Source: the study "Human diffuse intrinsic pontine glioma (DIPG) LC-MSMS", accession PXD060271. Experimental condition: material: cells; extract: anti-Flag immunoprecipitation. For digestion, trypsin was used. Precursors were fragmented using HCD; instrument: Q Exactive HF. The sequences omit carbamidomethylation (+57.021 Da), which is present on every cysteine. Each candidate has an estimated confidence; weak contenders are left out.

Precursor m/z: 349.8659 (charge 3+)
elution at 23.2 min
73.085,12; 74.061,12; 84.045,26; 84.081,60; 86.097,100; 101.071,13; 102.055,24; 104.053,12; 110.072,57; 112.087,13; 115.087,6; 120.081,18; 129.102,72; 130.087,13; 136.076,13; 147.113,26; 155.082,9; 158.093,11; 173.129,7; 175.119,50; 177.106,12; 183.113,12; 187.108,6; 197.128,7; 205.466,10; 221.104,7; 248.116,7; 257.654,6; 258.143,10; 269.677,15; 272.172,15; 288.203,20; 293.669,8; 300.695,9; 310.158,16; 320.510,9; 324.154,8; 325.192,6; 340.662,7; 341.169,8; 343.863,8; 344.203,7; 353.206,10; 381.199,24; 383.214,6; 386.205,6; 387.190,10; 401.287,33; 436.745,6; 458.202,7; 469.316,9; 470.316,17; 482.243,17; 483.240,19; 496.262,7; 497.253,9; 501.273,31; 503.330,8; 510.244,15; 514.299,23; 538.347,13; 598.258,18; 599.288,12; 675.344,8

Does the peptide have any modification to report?
No, none.

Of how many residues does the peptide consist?
It has 8 residues.

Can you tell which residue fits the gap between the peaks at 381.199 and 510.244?
Taking the difference yields 129.045, in agreement with glutamate (E), residue mass 129.043.

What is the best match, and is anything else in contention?
RSHEHLIR
Match confidence: almost certain

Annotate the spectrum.
84.05: imm(E-H2O); 86.10: imm(L/I); 102.06: imm(E); 110.07: imm(H); 112.09: imm(R-NH3); 158.09: y_1-NH3; 175.12: y_1; 269.68: y_4 2+; 288.20: y_2; 324.15: b_5 2+; 325.19: y_5-H2O 2+; 343.86: prec-H2O 3+; 353.21: a_3; 381.20: b_3; 401.29: y_3; 510.24: b_4; 538.35: y_4

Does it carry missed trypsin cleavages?
1 missed, following R1.

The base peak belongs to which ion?
That's imm(L/I) at m/z 86.097, in other words the immonium ion of leucine or isoleucine.

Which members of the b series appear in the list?
b3, b4 and b5.